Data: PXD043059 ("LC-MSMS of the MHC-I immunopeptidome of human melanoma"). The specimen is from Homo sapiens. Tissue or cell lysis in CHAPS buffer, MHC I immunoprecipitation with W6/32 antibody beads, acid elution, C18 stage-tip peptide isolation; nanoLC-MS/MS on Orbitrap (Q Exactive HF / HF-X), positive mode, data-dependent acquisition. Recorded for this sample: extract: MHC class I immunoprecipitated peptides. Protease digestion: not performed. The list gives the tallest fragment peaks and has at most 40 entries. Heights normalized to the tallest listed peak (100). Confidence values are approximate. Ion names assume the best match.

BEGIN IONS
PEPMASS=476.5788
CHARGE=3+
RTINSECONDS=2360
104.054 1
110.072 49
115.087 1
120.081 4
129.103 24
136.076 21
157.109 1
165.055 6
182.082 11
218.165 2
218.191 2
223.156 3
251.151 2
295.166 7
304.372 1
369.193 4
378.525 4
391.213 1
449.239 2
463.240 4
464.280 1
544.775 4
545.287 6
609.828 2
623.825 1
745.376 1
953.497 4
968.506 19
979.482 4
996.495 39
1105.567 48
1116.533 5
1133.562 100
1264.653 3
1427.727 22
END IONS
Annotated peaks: 110.072 is Imm-H, 120.081 is Imm-F, 136.076 is Imm-Y, 182.082 is y1, 223.156 is internal HI-CO, 251.151 is internal HI, 295.166 is y2, 391.213 is b3, 463.240 is b7^2, 623.825 is b10^2, 745.376 is b6-NH3, 968.506 is a8, 979.482 is b8-NH3, 996.495 is b8, 1105.567 is a9, 1116.533 is b9-NH3, 1133.562 is b9, 1427.727 is precursor
Candidate: RSFSRQYAHIY
Posterior probability: 99%
Next best: none close
Modified residues: none | Elemental formula: C65H94N20O17 | Protein: DNA polymerase delta subunit 2 (POLD2, P49005) | Species: Homo sapiens | Neutral mass: 1426.715 Da